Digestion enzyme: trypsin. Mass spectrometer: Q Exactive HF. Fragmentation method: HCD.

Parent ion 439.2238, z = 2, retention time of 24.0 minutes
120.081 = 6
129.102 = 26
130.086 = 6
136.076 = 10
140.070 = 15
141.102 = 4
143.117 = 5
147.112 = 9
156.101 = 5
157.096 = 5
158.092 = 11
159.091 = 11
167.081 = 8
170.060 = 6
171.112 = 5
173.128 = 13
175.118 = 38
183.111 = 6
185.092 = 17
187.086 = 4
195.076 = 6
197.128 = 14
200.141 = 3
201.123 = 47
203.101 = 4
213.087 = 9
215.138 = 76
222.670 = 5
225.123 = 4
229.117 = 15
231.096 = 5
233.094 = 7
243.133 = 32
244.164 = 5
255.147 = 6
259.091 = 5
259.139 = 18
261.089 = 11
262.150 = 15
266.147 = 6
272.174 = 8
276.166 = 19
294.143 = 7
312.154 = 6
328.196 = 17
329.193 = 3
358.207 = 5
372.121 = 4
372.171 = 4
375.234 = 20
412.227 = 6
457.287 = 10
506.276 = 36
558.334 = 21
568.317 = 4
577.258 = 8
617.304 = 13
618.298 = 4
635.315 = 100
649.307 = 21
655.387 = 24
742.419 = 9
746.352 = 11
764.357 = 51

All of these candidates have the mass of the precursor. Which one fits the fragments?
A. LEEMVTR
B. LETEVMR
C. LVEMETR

Answer: A
Matches (b and y ions) = 8 for A, 4 for B and 3 for C.

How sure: 99%
Assigned peaks: 175.118 = y1, 276.166 = y2, 375.234 = y3, 506.276 = y4, 635.315 = y5, 764.357 = y6, 243.133 = b2, 372.171 = b3, 158.092 = y1-NH3, 259.139 = y2-NH3, 358.207 = y3-NH3, 617.304 = y5-H2O, 746.352 = y6-H2O, 225.123 = b2-H2O, 215.138 = a2, 173.128 = VT-CO internal, 183.111 = VT-H2O internal, 201.123 = VT internal, 233.094 = EM-CO internal, 259.091 = EE internal, 261.089 = EM internal
Probable co-eluting peptide: ETVELSPTGRPK/3 at m/z 438.57, with 147.112 = y1, 231.096 = b2, 244.164 = y2, 457.287 = y4, 558.334 = y5, 655.387 = y6, 742.419 = y7